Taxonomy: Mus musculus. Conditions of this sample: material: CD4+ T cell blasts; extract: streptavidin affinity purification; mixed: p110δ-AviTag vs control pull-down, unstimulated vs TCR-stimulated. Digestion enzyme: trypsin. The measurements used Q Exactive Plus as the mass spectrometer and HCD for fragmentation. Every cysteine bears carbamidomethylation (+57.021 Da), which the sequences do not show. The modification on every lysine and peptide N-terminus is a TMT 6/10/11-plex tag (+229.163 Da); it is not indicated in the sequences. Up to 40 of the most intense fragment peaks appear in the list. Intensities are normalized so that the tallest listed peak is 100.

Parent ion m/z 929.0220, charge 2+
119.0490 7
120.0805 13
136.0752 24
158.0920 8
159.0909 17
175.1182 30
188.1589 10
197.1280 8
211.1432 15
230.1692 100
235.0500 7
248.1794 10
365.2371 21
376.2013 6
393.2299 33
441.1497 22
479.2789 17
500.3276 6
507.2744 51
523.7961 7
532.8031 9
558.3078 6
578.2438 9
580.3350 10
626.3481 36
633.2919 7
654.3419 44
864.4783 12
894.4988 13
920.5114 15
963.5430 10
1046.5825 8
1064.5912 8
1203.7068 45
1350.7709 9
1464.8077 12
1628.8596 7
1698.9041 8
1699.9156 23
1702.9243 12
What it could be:
- YNFPLVTLYATLGR	0.99
PTMs: only the fixed ones
Monoisotopic mass: 1856.0399 Da
Precursor mass error: -5.6 ppm
Bonds covered: 7 of 13
Protein match: Long-chain-fatty-acid--CoA ligase 4 (Acsl4, Q9QUJ7)
Location: 173-186
Organism: Mus musculus
Measured neutral mass: 1856.029 Da
Residues whose order the peaks leave open: P4-L5, L8-G13
Explained peaks:
119.0490 7 unknown
120.0805 13 imm(F)
136.0752 24 imm(Y)
158.0920 8 y1-NH3
159.0909 17 unknown
175.1182 30 y1
188.1589 10 unknown
197.1280 8 unknown
211.1432 15 internal PL
230.1692 100 tag ion
235.0500 7 unknown
248.1794 10 unknown
365.2371 21 a1
376.2013 6 unknown
393.2299 33 b1
441.1497 22 unknown
479.2789 17 a2
500.3276 6 unknown
507.2744 51 b2
523.7961 7 unknown
532.8031 9 unknown
558.3078 6 unknown
578.2438 9 unknown
580.3350 10 unknown
626.3481 36 a3
633.2919 7 unknown
654.3419 44 b3
864.4783 12 b5
894.4988 13 y8
920.5114 15 precursor-NH3++
963.5430 10 b6
1046.5825 8 b7-H2O
1064.5912 8 b7
1203.7068 45 y11
1350.7709 9 y12
1464.8077 12 y13
1628.8596 7 unknown
1698.9041 8 unknown
1699.9156 23 unknown
1702.9243 12 unknown